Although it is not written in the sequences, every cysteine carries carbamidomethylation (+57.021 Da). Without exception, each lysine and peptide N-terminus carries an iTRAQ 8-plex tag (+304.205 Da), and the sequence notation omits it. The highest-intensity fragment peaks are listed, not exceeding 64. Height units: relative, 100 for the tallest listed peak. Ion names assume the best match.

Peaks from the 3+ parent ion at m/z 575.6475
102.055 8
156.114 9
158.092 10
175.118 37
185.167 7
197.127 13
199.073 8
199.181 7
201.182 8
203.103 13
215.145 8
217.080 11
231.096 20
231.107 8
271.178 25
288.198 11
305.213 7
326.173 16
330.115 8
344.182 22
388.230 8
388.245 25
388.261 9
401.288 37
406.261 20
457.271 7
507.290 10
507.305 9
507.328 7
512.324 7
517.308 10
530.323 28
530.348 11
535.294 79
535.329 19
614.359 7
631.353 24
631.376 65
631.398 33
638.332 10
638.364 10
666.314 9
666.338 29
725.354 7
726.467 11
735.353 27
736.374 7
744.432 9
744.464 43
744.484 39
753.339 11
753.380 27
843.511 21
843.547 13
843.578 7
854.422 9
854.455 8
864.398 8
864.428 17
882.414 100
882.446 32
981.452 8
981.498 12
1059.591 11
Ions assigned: 175.118 y1, 288.198 y2, 401.288 y3, 530.323 y4, 631.376 y5, 744.464 y6, 1059.591 y9, 406.261 b1, 535.294 b2, 666.338 b3, 753.380 b4, 882.414 b5, 981.498 b6, 158.092 y1-NH3, 271.178 y2-NH3, 512.324 y4-H2O, 614.359 y5-NH3, 735.353 b4-H2O, 864.398 b5-H2O, 507.305 a2, 854.422 a5, 199.073 internal SE-H2O, 203.103 internal TE-CO, 217.080 internal SE, 231.096 internal TE, 326.173 internal LTE-H2O, 344.182 internal LTE, 102.055 Imm-E, 305.213 intact tag
Top hit: TEMSEVLTEILR
P(correct): 0.99
PTMs: only the fixed ones; Chemical formula: C67[13C]7H129N18[15N]O25S; Monoisotopic mass: 1723.9333 Da; Precursor error: -7.3 ppm; Explained intensity: 61%; From protein: Mitochondrial import inner membrane translocase subunit TIM44 (TIMM44, A0ABI8AM27); Protein's organism: Felis catus; Order taken from the database: none

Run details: The sample was taken from Felis catus. Recorded for this sample: time: 7 days post-infection. The proteins were cleaved with trypsin. Mass spectrometer used: TripleTOF 5600.